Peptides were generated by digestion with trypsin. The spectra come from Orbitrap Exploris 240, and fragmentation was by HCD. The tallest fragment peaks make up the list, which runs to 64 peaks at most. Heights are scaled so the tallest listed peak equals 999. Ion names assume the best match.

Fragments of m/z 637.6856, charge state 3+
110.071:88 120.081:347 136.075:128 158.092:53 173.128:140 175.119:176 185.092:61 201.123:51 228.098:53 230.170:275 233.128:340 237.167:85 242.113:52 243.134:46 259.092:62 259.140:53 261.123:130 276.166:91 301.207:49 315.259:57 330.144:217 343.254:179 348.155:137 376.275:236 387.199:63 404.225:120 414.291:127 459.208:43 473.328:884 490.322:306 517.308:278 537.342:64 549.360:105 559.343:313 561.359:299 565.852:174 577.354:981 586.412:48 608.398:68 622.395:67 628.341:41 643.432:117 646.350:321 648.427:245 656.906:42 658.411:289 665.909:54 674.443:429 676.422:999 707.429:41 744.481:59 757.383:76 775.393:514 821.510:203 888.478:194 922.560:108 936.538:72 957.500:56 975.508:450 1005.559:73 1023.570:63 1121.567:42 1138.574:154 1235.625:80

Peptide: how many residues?
Length: 14 residues.

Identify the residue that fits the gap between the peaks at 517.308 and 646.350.
The residue matching the gap of 129.042 is glutamate (E), residue mass 129.043.

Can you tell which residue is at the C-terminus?
R, that is, arginine.

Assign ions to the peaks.
y1 +R = 175.119, y2 +T = 276.166, y3 +Q = 404.225, y4 +L = 517.308, y5 +E = 646.350, y6 +E = 775.393, y7 +L = 888.478, y8 +S = 975.508, y9 +Y = 1138.574, y10 +P = 1235.625, b1 +[+229.1629]-I = 343.254, b2 +F = 490.322, b3 +S = 577.354, b4 +V = 676.422, b6 +PY = 936.538, b7 +S = 1023.570, y1-NH3 = 158.092, y2-NH3 = 259.140, y3-NH3 = 387.199, y5-H2O = 628.341, y6-H2O = 757.383, y8-H2O = 957.500, b3-H2O = 559.343, b4-H2O = 658.411, b7-H2O = 1005.559, a1 = 315.259, a3 = 549.360, a4 = 648.427, int. SL-CO = 173.128, int. SL = 201.123, int. PY-CO = 233.128, int. LE = 243.134, int. EE = 259.092, int. PY = 261.123, int. PYS-H2O = 330.144, int. PYS = 348.155, int. SLEE = 459.208, F immonium = 120.081, Y immonium = 136.075, intact tag = 230.170

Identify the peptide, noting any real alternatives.
[+229.1629]-IFSVPYSLEELQTR [99%]

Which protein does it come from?
UDP-glucuronosyltransferase (Ugt1a6b, K9J7B2), residues 77 to 90.

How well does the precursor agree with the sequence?
The mass error is -0.1 ppm, as the calculated m/z is 637.6857.